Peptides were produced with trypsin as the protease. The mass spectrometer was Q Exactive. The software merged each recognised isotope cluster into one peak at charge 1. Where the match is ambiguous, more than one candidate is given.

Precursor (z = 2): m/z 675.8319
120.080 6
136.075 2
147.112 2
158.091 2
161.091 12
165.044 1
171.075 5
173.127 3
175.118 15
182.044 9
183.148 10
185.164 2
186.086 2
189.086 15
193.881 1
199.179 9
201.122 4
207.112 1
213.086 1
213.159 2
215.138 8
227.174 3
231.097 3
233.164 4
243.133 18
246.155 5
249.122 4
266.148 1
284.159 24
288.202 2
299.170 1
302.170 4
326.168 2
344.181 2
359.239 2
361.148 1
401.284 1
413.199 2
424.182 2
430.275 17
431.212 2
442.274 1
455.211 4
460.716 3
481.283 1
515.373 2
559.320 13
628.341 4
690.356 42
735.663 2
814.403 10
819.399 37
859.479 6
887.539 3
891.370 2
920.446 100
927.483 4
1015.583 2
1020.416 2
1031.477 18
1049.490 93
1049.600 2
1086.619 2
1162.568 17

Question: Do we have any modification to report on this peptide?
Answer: Modifications to report: none.

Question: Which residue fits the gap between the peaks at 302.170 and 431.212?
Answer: Observed difference: 129.042. Matching residue: glutamate (E). Residue mass: 129.043.

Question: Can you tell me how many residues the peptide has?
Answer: 12 residues long.

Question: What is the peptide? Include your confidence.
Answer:
  TSIETEMEALAR 99%

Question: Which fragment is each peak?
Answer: y1-NH3 158.091, a2 161.091, b2-H2O 171.075, internal-SI-CO 173.127, y1 175.118, b2 189.086, internal-SI 201.122, internal-ET-H2O 213.086, internal-IE-CO 215.138, internal-ET 231.097, internal-IE 243.133, y2 246.155, b3-H2O 284.159, b3 302.170, internal-IET-H2O 326.168, internal-IET 344.181, y3 359.239, b4-H2O 413.199, y4 430.275, b4 431.212, y5 559.320, y6 690.356, y7 819.399, y8 920.446, y9-H2O 1031.477, y9 1049.490, y10 1162.568

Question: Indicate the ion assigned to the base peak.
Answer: Peak at m/z 920.446, assigned y8: the last 8 residues (TEMEALAR), charge 1+.

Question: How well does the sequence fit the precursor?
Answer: Error in ppm: -0.3 (calculated m/z 675.8321).

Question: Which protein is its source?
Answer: SLH domain-containing protein (Q9FHB9), residues 556 to 567 (not unique: other genes encoding it, 5).

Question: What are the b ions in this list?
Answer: b2, b3 and b4.